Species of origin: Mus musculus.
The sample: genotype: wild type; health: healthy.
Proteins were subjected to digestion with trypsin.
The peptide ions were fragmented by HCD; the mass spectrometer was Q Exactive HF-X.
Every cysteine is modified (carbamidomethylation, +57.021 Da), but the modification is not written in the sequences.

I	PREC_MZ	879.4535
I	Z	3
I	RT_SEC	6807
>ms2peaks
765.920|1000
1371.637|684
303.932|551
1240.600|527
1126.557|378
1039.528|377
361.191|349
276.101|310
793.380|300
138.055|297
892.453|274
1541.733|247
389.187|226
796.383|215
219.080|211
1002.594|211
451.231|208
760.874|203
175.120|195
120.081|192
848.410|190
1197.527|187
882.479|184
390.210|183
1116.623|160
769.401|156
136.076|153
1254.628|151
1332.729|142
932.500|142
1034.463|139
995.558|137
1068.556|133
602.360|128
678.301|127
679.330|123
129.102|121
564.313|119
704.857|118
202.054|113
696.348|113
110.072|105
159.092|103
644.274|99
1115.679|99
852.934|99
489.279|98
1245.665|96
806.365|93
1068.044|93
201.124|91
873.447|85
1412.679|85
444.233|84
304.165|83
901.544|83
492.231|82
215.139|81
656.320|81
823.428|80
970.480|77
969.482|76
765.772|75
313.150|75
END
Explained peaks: y1+ at 175.120 | y8+ at 932.500 | y10+ at 1116.623 | y11+ at 1245.665 | y19++ at 1068.044 | b12+ at 1254.628 | b13++ at 696.348 | b14++ at 760.874 | b15++ at 796.383 | b16++ at 852.934 | parent-H2O+++ at 873.447 | Imm-H at 110.072
Best match: STEALPERAEAVHEALESLESVLR (high, 90%)
PTMs: none
Precursor error: -2.5 ppm
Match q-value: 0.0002